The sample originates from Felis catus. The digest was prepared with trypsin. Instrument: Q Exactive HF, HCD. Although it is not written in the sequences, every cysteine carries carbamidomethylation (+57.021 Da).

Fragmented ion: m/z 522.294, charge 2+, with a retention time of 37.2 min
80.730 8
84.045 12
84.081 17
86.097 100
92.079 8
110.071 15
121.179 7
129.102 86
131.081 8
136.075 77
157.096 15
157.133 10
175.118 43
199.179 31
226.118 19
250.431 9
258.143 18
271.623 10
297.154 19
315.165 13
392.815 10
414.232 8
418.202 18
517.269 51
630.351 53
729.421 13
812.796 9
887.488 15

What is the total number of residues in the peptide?
It has 11 residues.

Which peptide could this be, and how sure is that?
GVSAVIVGADR
Reliability: high
Not ruled out: nothing close

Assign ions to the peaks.
86.097 → imm. L/I
129.102 → a(2)
157.096 → b(2)
175.118 → y(1)
226.118 → b(3)-H2O
258.143 → internal VSA
297.154 → b(4)-H2O
315.165 → b(4)
414.232 → b(5)
418.202 → y(4)
517.269 → y(5)
630.351 → y(6)
729.421 → y(7)
887.488 → y(9)

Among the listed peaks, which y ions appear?
y1, y4, y5, y6, y7 and y9.

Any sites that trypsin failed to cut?
Zero missed sites.

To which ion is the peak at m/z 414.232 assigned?
It is b(5) at m/z 414.232: the first 5 residues (GVSAV), charge 1+.

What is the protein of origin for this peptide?
Methylthioribose-1-phosphate isomerase (MRI1, A0ABI8AST3), residues 238 to 248.